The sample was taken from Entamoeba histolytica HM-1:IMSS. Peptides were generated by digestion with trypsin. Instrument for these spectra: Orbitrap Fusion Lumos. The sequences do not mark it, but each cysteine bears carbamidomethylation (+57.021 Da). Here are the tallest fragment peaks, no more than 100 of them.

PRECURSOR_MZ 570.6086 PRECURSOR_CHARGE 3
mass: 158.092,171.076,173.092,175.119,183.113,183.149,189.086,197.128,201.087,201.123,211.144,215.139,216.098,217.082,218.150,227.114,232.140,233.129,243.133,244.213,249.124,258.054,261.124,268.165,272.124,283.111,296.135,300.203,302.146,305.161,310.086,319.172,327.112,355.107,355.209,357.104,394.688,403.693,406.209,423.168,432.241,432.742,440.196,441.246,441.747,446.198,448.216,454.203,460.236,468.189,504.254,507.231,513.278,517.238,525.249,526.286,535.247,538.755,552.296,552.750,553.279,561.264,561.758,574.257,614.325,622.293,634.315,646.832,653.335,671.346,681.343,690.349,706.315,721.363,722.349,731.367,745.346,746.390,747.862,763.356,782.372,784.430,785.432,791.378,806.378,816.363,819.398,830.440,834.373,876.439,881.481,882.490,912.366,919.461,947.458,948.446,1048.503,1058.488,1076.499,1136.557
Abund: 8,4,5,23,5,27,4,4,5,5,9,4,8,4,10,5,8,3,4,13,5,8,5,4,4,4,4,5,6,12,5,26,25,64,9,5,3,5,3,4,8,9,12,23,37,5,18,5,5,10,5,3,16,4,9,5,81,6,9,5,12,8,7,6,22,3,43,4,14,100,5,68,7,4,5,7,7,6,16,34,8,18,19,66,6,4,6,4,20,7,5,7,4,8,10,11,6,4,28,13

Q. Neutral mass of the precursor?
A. 1708.804 Da = 3 × (m/z − 1.00728).

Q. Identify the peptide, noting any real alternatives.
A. GASDSRPYIEVSESGR 99%

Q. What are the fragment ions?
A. 175.119 y1 +R, 232.140 y2 +G, 319.172 y3 +S, 448.216 y4 +E, 535.247 y5 +S, 634.315 y6 +V, 763.356 y7 +E, 876.439 y8 +I, 1136.557 y10 +PY, 646.832 y11++ +R, 690.349 y12++ +S, 747.862 y13++ +D, 791.378 y14++ +S, 216.098 b3 +GAS, 574.257 b6 +DSR, 834.373 b8 +PY, 947.458 b9 +I, 1076.499 b10 +E, 538.755 b10++, 158.092 y1-NH3, 302.146 y3-NH3, 517.238 y5-H2O, 745.346 y7-H2O, 681.343 y12-H2O++, 782.372 y14-H2O++, 816.363 b8-H2O, 1058.488 b10-H2O, 806.378 a8, 919.461 a9, 1048.503 a10, 189.086 int SE-CO, 215.139 int IE-CO, 217.082 int SE, 233.129 int PY-CO, 243.133 int IE, 261.124 int PY, 446.198 int SDSR, 504.254 int SRPY

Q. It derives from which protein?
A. Uncharacterized protein (EHI_035980, C4M7F7), residues 180 to 195.